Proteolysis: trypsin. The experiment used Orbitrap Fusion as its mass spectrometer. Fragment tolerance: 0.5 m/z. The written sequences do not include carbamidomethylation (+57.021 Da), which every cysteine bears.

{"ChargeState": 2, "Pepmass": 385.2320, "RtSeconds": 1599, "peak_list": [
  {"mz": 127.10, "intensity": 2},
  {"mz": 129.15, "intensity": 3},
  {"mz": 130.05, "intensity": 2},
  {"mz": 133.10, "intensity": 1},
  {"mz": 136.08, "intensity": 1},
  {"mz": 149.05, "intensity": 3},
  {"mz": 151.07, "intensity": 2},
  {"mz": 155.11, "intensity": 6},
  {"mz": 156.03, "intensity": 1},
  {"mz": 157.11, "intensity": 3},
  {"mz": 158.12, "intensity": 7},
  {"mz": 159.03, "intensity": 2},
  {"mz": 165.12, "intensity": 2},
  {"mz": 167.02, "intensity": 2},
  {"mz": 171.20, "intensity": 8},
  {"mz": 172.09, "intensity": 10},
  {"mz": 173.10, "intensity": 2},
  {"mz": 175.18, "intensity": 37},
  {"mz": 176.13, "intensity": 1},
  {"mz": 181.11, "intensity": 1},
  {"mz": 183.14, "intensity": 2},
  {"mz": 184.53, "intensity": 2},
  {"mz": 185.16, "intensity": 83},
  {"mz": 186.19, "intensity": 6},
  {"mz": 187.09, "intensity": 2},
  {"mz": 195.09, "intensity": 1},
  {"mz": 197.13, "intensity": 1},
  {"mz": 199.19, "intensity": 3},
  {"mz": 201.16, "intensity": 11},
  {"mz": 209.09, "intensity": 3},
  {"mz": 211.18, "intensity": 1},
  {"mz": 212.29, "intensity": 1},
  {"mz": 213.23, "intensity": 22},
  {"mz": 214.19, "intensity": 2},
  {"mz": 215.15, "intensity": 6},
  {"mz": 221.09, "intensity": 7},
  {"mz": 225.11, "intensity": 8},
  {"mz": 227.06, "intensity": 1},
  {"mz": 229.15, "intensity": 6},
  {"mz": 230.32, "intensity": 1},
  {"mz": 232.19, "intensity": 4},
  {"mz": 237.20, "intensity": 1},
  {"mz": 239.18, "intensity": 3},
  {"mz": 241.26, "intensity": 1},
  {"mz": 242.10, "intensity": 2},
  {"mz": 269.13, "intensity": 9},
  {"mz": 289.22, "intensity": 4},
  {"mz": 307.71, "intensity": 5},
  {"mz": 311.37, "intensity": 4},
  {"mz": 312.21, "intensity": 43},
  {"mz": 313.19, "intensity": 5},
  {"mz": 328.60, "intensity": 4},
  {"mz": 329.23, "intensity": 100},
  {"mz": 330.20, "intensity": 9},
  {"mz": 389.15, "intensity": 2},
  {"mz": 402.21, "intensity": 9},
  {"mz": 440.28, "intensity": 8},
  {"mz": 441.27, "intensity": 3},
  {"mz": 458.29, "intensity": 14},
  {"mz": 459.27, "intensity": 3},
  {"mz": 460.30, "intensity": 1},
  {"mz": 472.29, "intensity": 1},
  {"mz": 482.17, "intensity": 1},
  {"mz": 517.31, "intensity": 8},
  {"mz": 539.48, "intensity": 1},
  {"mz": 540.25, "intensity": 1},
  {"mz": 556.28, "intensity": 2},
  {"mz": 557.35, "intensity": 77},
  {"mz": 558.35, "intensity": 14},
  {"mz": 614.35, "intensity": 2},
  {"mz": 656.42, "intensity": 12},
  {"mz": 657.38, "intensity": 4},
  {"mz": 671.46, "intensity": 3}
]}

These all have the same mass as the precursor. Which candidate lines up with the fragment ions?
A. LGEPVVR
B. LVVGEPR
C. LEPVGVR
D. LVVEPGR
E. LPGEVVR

D

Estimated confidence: 0.99
Marked peaks: 157.11 = y1-18 | 158.12 = y1-17 | 175.18 = y1 | 185.16 = a2 | 213.23 = b2 | 215.15 = y2-17 | 232.19 = y2 | 312.21 = b3 | 329.23 = y3 | 440.28 = y4-18 | 458.29 = y4 | 459.27 = y4 isotope | 557.35 = y5 | 558.35 = y5 isotope | 656.42 = y6 | 657.38 = y6 isotope